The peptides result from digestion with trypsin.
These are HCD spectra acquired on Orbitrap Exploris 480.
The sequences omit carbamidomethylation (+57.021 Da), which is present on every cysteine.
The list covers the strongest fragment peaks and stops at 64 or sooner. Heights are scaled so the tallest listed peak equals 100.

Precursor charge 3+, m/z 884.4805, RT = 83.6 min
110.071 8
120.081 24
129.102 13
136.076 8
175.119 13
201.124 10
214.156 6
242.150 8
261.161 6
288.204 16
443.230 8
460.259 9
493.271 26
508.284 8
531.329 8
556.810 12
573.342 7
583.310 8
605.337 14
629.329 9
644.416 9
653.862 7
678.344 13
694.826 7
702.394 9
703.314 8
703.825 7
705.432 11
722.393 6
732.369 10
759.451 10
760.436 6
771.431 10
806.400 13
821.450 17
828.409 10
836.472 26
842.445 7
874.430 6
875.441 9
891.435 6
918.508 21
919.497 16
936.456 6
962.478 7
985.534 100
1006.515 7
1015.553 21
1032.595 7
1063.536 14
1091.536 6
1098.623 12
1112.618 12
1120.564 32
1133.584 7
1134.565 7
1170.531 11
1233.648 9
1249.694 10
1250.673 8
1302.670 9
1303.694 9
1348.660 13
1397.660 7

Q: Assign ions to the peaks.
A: H immonium 110.071 | y1 175.119 | y2 288.204 | b4 493.271 | internal PVSALD 583.310 | y6 678.344 | b6 705.432 | y7 806.400 | b7 836.472 | y8 919.497 | y9 1006.515 | b9 1032.595 | y10 1063.536 | y11 1120.564 | y12 1233.648 | y13 1348.660

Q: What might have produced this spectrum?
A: LLHEVLMPVSALDLGGSLQSTSDLR (90%)

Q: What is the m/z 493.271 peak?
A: m/z 493.271, ion b4, the first 4 residues (LLHE), charge 1+.

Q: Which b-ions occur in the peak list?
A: b4, b6, b7 and b9.

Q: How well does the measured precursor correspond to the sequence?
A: With a calculated m/z of 884.4739, the error comes to +7.4 ppm.